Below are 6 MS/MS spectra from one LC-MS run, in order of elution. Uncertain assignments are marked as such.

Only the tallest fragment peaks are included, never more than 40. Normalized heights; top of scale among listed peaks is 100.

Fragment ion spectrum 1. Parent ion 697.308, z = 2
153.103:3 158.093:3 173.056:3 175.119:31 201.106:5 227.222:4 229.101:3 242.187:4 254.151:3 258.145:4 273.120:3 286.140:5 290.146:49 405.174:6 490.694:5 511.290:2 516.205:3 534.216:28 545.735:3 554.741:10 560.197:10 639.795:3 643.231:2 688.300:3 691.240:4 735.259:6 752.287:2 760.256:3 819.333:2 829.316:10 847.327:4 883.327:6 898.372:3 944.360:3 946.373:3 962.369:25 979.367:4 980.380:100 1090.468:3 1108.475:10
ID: DGIKPMW[Dioxidation]EDDR [90%]
Source protein: Eukaryotic translation initiation factor 4E family member 1c isoform X1 (eif4e1c, A0AC58H109)
Neutral mass: 1392.601 Da
Peak assignments:
153.103 3 ?
158.093 3 y1-17
173.056 3 b2
175.119 31 y1
201.106 5 PM-28 internal
227.222 4 ?
229.101 3 PM internal
242.187 4 IK internal
254.151 3 ?
258.145 4 a3
273.120 3 y2-17
286.140 5 b3
290.146 49 y2
405.174 6 y3
490.694 5 y7^2
511.290 2 b5
516.205 3 y4-18
534.216 28 y4
545.735 3 y8-18^2
554.741 10 y8^2
560.197 10 ?
639.795 3 y10^2
643.231 2 ?
688.300 3 prec-18^2
691.240 4 PMW[Dioxidation]ED internal
735.259 6 y5-17
752.287 2 y5
760.256 3 ?
819.333 2 ?
829.316 10 ?
847.327 4 ?
883.327 6 y6
898.372 3 ?
944.360 3 ?
946.373 3 ?
962.369 25 y7-18
979.367 4 ?
980.380 100 y7
1090.468 3 y8-18
1108.475 10 y8

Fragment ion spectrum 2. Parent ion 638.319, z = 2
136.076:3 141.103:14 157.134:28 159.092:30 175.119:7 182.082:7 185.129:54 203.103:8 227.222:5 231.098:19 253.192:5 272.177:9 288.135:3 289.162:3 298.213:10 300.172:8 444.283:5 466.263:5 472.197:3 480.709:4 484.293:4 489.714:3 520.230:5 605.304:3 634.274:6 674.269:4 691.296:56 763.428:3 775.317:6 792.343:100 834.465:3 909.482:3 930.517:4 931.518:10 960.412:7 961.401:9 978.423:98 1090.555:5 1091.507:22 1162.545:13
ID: IAIWTGNCQNR [90%]
Source protein: Eukaryotic translation initiation factor 4E family member 1c isoform X1 (eif4e1c, A0AC58H109)
Neutral mass: 1274.623 Da
Peak assignments:
136.076 3 ?
141.103 14 ?
157.134 28 a2
159.092 30 immonium W
175.119 7 y1
182.082 7 ?
185.129 54 b2
203.103 8 ?
227.222 5 ?
231.098 19 ?
253.192 5 ?
272.177 9 IW-28 internal
288.135 3 WT internal
289.162 3 y2
298.213 10 b3
300.172 8 IW internal
444.283 5 ?
466.263 5 ?
472.197 3 ?
480.709 4 y8-18^2
484.293 4 b4
489.714 3 y8^2
520.230 5 y4
605.304 3 ?
634.274 6 y5
674.269 4 y6-17
691.296 56 y6
763.428 3 ?
775.317 6 y7-17
792.343 100 y7
834.465 3 ?
909.482 3 ?
930.517 4 ?
931.518 10 ?
960.412 7 y8-18
961.401 9 y8-17
978.423 98 y8
1090.555 5 ?
1091.507 22 y9
1162.545 13 y10

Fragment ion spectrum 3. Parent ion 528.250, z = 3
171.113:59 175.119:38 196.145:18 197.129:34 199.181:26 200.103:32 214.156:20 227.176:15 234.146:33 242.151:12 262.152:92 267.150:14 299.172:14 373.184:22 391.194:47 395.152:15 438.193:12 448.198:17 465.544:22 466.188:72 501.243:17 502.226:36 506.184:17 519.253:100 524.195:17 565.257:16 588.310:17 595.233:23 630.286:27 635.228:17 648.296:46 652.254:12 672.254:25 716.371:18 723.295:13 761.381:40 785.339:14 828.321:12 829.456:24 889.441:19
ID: unknown
Neutral mass: 1581.728 Da

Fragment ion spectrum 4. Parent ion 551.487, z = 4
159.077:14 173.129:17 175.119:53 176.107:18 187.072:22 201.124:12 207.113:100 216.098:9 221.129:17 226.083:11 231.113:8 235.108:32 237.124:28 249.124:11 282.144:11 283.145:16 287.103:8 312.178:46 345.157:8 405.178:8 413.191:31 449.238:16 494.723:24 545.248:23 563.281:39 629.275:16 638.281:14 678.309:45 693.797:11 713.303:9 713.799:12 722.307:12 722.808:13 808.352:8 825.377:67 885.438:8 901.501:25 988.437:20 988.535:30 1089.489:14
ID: AYFTNYGEGE[Dehydrated]TYFDNHHR [45%] / AYFTNYGE[Dehydrated]GETYFDNHHR [40%]
Too few site-determining ions to place the modification firmly.
Source protein: Zygote arrest protein 1 (zar1, Q7T3T8)
Neutral mass: 2201.919 Da
Peak assignments, assuming the first:
159.077 14 GE-28 internal
173.129 17 ?
175.119 53 y1
176.107 18 ?
187.072 22 GE internal
201.124 12 ?
207.113 100 a2
216.098 9 TN internal
221.129 17 FT-28 internal
226.083 11 ?
231.113 8 FT-18 internal
235.108 32 b2
237.124 28 ?
249.124 11 FT internal
282.144 11 y4^2
283.145 16 ?
287.103 8 ?
312.178 46 y2
345.157 8 ?
405.178 8 ?
413.191 31 y6^2
449.238 16 y3
494.723 24 y7^2
545.248 23 y8^2
563.281 39 y4
629.275 16 y10^2
638.281 14 ?
678.309 45 y5
693.797 11 y11^2
713.303 9 y12-18^2
713.799 12 y12-17^2
722.307 12 y12^2
722.808 13 y12^2 iso1
808.352 8 y6-17
825.377 67 y6
885.438 8 ?
901.501 25 ?
988.437 20 y7
988.535 30 ?
1089.489 14 y8

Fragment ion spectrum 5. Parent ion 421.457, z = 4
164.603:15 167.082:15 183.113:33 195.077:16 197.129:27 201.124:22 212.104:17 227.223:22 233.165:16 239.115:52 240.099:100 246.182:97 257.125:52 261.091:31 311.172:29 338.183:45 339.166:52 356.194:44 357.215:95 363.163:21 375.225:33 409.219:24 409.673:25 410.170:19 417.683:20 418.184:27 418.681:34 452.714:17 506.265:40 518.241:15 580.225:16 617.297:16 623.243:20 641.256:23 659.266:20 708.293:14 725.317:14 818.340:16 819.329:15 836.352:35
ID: QQVAEQQLVEMEVK with an aluminium ion in place of three protons (+23.958 Da); the site is not settled [90%]
Source protein: Myosin-9 isoform X1 (myh9b, A0AC58J082)
Neutral mass: 1681.799 Da
Peak assignments:
164.603 15 ?
167.082 15 ?
183.113 33 ?
195.077 16 ?
197.129 27 ?
201.124 22 ?
212.104 17 ?
227.223 22 ?
233.165 16 ?
239.115 52 b2-18
240.099 100 b2-17
246.182 97 y2
257.125 52 b2
261.091 31 EM internal
311.172 29 ?
338.183 45 b3-18
339.166 52 b3-17
356.194 44 b3
357.215 95 y3-18
363.163 21 ?
375.225 33 y3
409.219 24 b4-18
409.673 25 ?
410.170 19 ?
417.683 20 ?
418.184 27 ?
418.681 34 ?
452.714 17 ?
506.265 40 y4
518.241 15 ?
580.225 16 ?
617.297 16 y5-18
623.243 20 ?
641.256 23 ?
659.266 20 ?
708.293 14 b6
725.317 14 ?
818.340 16 b7-18
819.329 15 b7-17
836.352 35 b7

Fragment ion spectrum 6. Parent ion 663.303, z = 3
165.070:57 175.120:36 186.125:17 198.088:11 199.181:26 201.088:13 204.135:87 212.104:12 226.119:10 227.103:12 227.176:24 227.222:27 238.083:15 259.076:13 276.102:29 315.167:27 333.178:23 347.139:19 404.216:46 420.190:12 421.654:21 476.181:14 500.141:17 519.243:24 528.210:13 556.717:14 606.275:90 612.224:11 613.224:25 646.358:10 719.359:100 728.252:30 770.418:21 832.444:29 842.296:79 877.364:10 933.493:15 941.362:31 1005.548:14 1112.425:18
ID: M[Oxidation]QAELDNVNTLLSDAEGK, carrying an aluminium ion in place of three protons (+23.958 Da) at an undetermined site [90%]
Source protein: Myosin-9 isoform X1 (myh9b, A0AC58J082)
Neutral mass: 1986.887 Da
Peak assignments:
165.070 57 ?
175.120 36 ?
186.125 17 y2-18
198.088 11 ?
199.181 26 LL-28 internal
201.088 13 AE internal
204.135 87 y2
212.104 12 b2-64
226.119 10 ?
227.103 12 ?
227.176 24 LL internal
227.222 27 ?
238.083 15 ?
259.076 13 b2-17
276.102 29 b2
315.167 27 y3-18
333.178 23 y3
347.139 19 b3
404.216 46 y4
420.190 12 ?
421.654 21 ?
476.181 14 ?
500.141 17 b4
519.243 24 y5
528.210 13 ?
556.717 14 ?
606.275 90 y6
612.224 11 ?
613.224 25 b5
646.358 10 ?
719.359 100 y7
728.252 30 b6
770.418 21 ?
832.444 29 y8
842.296 79 b7
877.364 10 b8-64
933.493 15 y9
941.362 31 b8
1005.548 14 ?
1112.425 18 ?

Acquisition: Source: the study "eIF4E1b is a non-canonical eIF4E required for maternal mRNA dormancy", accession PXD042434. Source organism: Danio rerio. Protease: trypsin. The fragmentation method was HCD.